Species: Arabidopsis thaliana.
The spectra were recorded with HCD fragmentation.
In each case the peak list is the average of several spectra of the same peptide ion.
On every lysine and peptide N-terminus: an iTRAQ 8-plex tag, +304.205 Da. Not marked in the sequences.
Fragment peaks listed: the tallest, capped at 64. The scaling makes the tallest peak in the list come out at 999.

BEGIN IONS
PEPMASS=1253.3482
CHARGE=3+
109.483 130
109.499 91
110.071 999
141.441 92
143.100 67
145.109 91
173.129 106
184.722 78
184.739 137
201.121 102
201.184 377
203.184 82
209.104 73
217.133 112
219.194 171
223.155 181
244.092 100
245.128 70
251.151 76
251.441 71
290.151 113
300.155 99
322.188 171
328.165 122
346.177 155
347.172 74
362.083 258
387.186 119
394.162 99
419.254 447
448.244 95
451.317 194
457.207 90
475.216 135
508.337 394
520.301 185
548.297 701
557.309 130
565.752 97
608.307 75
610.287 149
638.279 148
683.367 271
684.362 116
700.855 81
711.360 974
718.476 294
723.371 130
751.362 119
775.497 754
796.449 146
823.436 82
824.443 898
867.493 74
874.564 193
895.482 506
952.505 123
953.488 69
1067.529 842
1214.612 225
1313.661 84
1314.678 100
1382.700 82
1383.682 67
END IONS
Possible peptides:
  NEYLAGDFVSLADLAHLPFTEYLVGPIGK | 99%
Theoretical neutral mass: 3757.0228 Da
Cleavages seen: 13 of 28
From protein: Glutathione S-transferase F10 (GSTF10, P42761)
Protein positions: 153-181
Taxon: Arabidopsis thaliana
Order taken from the database: F8-V9, S10-L23, P26-I27
Peak assignments: 110.071 is immonium H, 173.129 is SL-CO internal, 201.121 is SL internal, 209.104 is AH internal, 217.133 is PF-CO internal, 223.155 is HL-CO internal, 244.092 is AGD internal, 245.128 is PF internal, 251.151 is HL internal, 300.155 is LAD internal, 322.188 is LAH internal, 328.165 is PFT-H2O internal, 346.177 is PFT internal, 387.186 is SLAD internal, 394.162 is TEY internal, 419.254 is b1, 451.317 is y1, 475.216 is PFTE internal, 508.337 is y2, 520.301 is a2, 548.297 is b2, 638.279 is PFTEY internal, 683.367 is a3, 684.362 is a3 isotope, 711.360 is b3, 718.476 is y4, 751.362 is PFTEYL internal, 775.497 is y5, 796.449 is a4, 824.443 is b4, 867.493 is a5, 874.564 is y6, 895.482 is b5, 952.505 is b6, 1067.529 is b7, 1313.661 is b9, 1314.678 is b9 isotope, 1383.682 is b10-NH3